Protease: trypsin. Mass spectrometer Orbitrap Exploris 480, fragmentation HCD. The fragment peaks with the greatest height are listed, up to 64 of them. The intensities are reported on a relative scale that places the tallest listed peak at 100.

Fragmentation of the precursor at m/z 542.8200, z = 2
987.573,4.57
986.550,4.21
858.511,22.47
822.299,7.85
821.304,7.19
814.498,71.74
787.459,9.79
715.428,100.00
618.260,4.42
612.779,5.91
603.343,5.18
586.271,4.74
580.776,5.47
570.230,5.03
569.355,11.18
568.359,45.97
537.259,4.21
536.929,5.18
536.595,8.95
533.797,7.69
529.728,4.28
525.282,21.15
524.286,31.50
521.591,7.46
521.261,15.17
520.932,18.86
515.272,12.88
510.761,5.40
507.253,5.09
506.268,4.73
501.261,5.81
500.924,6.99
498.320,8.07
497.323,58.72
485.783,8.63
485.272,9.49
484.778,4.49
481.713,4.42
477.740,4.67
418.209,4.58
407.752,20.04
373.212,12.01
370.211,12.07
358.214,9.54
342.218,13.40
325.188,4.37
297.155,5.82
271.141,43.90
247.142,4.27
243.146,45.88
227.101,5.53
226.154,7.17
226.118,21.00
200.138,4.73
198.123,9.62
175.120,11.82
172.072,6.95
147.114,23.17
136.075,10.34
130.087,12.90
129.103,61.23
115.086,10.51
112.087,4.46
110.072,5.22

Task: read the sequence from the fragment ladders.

The uncharged mass of the precursor at m/z 542.8200 (2+) is 1083.625 Da.

The y ladder begins at 19.018 (water plus a proton) and is read from the C-terminus:
y1 175.120: +156.102 = R
y? 497.323: +322.203 = a stretch that the mass alone does not identify
y? 568.359: +71.036 = A
y? 715.428: +147.069 = F
y? 814.498: +99.070 = V
From the last y ion to the intact peptide (MH+): 270.13 = maybe N + R; order not shown

Starting from a proton (1.007), the b series reads from the N-terminus:
b? 172.072: +171.065 = maybe G + N; order not shown
b? 271.141: +99.069 = V
b? 370.211: +99.070 = V

From these steps alone: [171.065 Da]VVFA[322.203 Da]R.

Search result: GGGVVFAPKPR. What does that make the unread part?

The gap of 171.065 is GGG, calculated 171.064.
The gap of 322.203 is PKP, calculated 322.200.
Calculated mass 1083.619 Da; observed 1083.625 Da.

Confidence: 99%
Interpreted peaks: immonium R-NH3 112.087, b3 172.072, y1 175.120, internal-PK 226.154, a4 243.146, b4 271.141, y6^2+ 358.214, b5 370.211, y7^2+ 407.752, y4 497.323, y5 568.359, y6 715.428, y7 814.498